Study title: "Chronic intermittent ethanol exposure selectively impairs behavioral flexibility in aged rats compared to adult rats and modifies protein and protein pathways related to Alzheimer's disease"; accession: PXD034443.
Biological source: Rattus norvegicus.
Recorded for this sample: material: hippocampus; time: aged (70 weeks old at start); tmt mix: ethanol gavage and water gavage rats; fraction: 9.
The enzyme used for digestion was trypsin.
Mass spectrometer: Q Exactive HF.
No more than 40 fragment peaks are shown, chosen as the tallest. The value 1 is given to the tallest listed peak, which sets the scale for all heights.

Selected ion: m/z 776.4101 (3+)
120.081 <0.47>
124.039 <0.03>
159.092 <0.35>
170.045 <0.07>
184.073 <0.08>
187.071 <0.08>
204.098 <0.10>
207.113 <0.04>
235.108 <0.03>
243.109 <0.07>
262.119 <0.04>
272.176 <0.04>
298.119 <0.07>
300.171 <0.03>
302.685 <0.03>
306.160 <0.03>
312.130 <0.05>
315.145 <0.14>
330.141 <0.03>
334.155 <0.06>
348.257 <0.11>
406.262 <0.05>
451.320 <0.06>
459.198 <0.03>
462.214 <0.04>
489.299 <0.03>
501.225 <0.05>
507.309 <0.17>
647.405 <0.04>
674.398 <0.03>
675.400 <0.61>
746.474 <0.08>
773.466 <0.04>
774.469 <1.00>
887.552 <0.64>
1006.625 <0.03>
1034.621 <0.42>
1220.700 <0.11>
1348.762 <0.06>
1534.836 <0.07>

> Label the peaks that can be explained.
mz,ion
204.098,y2
406.262,b1
507.309,b2
675.400,b4
774.469,b5
887.552,b6
1034.621,b7
1220.700,b8
1348.762,b9
1534.836,b10
187.071,y2-NH3
489.299,b2-H2O
647.405,a4
746.474,a5
1006.625,a7
207.113,internal SF-CO
235.108,internal SF
243.109,internal NQ
262.119,internal FN
272.176,internal WI-CO
300.171,internal WI
306.160,internal FW-CO
312.130,internal NQS-H2O
315.145,internal WQ
330.141,internal NQS
334.155,internal FW
462.214,internal FWQ
501.225,internal WQW
120.081,Imm-F
159.092,Imm-W

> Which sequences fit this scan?
[TMTpro]-TTPAVLFWQWINQSFNA
Estimated confidence: near certain
Other possibilities: none found

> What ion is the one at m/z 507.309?
m/z 507.309 is assigned as b2, that is, the first 2 residues (TT), charge 1+.

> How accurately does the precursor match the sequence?
Computed m/z 776.4096, giving +0.6 ppm error.

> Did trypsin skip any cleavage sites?
None.

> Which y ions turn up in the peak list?
y2.